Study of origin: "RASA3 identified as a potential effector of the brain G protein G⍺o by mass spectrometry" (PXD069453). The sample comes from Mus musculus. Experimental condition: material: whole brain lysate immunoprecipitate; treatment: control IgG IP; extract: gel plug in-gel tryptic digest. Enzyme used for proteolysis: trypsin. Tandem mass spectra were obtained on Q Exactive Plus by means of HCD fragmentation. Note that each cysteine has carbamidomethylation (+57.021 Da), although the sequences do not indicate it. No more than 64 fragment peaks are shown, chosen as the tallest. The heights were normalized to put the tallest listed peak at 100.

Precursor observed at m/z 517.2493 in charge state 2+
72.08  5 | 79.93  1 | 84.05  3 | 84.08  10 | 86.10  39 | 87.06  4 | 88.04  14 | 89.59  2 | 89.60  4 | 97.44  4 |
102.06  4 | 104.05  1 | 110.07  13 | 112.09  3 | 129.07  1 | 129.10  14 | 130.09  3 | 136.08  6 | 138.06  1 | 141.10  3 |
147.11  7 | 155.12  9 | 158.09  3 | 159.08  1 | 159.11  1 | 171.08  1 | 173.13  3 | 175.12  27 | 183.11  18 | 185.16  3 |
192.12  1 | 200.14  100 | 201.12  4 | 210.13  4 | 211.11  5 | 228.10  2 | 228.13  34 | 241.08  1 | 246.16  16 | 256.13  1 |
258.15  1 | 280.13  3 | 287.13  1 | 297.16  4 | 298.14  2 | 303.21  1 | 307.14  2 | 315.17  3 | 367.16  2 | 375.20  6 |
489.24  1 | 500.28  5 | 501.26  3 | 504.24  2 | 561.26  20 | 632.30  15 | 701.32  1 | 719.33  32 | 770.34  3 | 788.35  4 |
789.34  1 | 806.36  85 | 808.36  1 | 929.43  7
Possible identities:
- NLSSAGEEAR - 99%
Modifications: none
Formula: C40H68N14O18
Calculated mass: 1032.4836 Da
Bonds covered: 8 of 9
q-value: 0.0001
From protein: Plakophilin-4 (Pkp4, Q68FH0)
Position in protein: 698-707
Taxon: Mus musculus
Precursor neutral mass: 1032.484 Da
Order not fixed by the main ion series: N1-L2
Labelled peaks: y1 (175.12), y2 (246.16), y3 (375.20), y4 (504.24), y5 (561.26), y6 (632.30), y7 (719.33), y8 (806.36), b2 (228.13), b3 (315.17), y1-NH3 (158.09), y7-H2O (701.32), y8-NH3 (789.34), b2-NH3 (211.11), b3-H2O (297.16), b3-NH3 (298.14), a1 (87.06), a2 (200.14), int AG (129.07), int SA (159.08), int LS-CO (173.13), int LS-H2O (183.11), int LS (201.12), Imm-E-H2O (84.05), Imm-L/I (86.10), Imm-E (102.06), Imm-R-NH3 (112.09)